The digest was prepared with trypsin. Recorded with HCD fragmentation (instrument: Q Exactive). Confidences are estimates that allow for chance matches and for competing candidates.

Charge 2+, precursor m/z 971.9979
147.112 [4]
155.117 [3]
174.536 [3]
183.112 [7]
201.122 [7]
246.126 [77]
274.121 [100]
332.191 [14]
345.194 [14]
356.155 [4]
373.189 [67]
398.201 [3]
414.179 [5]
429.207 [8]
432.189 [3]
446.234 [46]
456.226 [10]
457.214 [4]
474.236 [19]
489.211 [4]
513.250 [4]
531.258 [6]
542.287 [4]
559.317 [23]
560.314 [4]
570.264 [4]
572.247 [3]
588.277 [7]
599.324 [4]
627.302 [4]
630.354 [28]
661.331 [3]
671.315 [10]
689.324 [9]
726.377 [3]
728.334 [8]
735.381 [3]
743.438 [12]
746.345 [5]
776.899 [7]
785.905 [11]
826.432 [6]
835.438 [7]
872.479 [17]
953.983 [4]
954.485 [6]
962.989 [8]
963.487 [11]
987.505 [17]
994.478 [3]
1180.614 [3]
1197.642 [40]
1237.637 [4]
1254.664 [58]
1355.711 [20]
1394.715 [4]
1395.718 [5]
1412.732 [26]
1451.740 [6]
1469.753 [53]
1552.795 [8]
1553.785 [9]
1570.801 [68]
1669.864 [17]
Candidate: C(cam)LVTGGTGPLDELAINGQK
Confidence in the match: 99%
Competing matches: none found
Formula: C82H139N23O29S
Explained intensity: 94%
Backbone bonds with an ion: 15 of 18
Termini: one end was not made by the enzyme
Explained peaks:
m/z 274.121: b2+
m/z 246.126: a2+
m/z 1570.801: y16+
m/z 373.189: b3+
m/z 1254.664: y12+
m/z 1469.753: y15+
m/z 446.234: y4+
m/z 1197.642: y11+
m/z 630.354: y6+
m/z 1412.732: y14+
m/z 559.317: y5+
m/z 1355.711: y13+
m/z 474.236: b4+
m/z 872.479: y8+
m/z 987.505: y9+
m/z 1669.864: y17+
m/z 332.191: y3+
m/z 345.194: a3+
m/z 743.438: y7+
m/z 963.487: prec-NH3++
m/z 785.905: y16++
m/z 671.315: b7-H2O+
m/z 456.226: b4-H2O+
m/z 1553.785: y16-NH3+
m/z 689.324: b7+
m/z 962.989: prec-H2O++
m/z 429.207: y4-NH3+
m/z 728.334: b8-H2O+
m/z 1552.795: y16-H2O+
m/z 201.122: internal VT
m/z 183.112: internal VT-H2O
m/z 776.899: y16-H2O++
m/z 588.277: b6+
m/z 835.438: y17++
m/z 1451.740: y15-H2O+
m/z 531.258: b5+
m/z 826.432: y17-H2O++
m/z 746.345: b8+
m/z 1395.718: y14-H2O+ isotope
m/z 513.250: b5-H2O+
m/z 147.112: y1+
m/z 1237.637: y12-NH3+
m/z 542.287: y5-NH3+
m/z 1394.715: y14-H2O+
m/z 599.324: y11++
m/z 570.264: b6-H2O+
m/z 726.377: y15-H2O++
m/z 1180.614: y11-NH3+
m/z 735.381: y15++
m/z 661.331: a7+